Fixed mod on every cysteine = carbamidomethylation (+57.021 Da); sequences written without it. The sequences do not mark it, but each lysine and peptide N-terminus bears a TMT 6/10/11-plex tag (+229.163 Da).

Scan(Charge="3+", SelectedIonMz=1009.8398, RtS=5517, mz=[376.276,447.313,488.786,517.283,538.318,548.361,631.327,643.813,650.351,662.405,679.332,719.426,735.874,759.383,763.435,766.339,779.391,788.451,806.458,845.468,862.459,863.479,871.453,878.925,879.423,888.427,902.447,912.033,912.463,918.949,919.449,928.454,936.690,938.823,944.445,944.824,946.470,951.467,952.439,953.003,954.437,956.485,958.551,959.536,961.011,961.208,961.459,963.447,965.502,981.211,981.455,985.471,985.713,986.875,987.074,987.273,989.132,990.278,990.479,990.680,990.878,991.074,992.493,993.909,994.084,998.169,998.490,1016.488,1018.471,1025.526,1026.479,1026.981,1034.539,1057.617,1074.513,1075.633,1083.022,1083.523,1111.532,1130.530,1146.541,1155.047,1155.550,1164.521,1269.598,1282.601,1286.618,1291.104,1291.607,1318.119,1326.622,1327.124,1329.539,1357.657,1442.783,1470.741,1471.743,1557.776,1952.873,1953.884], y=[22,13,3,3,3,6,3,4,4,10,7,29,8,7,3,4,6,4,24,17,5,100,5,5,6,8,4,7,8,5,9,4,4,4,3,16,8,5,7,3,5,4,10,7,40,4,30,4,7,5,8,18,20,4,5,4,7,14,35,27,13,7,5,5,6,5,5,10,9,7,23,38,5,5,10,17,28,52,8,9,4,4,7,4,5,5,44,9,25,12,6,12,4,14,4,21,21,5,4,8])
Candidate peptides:
1. DATNQEQNGVALS[Phospho]SEVVIGSGNTAK 80%
2. DATNQEQNGVALSS[Phospho]EVVIGSGNTAK 15%
The site of the modification is ambiguous.
Taxon: Plasmodium falciparum
Neutral mass: 3026.498 Da
Ions assigned, taking the likeliest candidate: 376.276: y1 | 447.313: y2 | 488.786: y8^2+ | 517.283: b3 | 538.318: y9^2+ | 548.361: y3 | 631.327: b4 | 662.405: y4 | 719.426: y5 | 759.383: b5 | 779.391: y13^2+ | 788.451: y6-H2O | 806.458: y6 | 845.468: y7-H2O | 863.479: y7 | 871.453: y15^2+ | 888.427: b6 | 958.551: y8-H2O | 959.536: y8-NH3 | 1016.488: b7 | 1057.617: y9-H2O | 1075.633: y9 | 1130.530: b8 | 1269.598: b10-NH3 | 1286.618: b10 | 1357.657: b11 | 1470.741: b12 | 1471.743: b12 iso1 | 1557.776: y13 | 1952.873: b16 | 1953.884: b16 iso1

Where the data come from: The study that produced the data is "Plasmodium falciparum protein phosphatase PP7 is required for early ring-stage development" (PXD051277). This one is from Plasmodium falciparum 3D7. Experimental condition: strain: 3D7 DiCre PP7-HA:loxP; material: schizonts (saponin-lysed parasite pellet); medium: RPMI 1640 with Albumax II in human erythrocytes; extract: SMOAC phosphopeptide enrichment, basic reversed-phase fractionation; tmt channels: vehicle (DMSO) vs rapamycin-induced PP7 disruption, 5 each; fraction: fraction 4. Enzyme used for proteolysis: trypsin. Mass spectrometer: Orbitrap Eclipse. Fragmentation method: CID.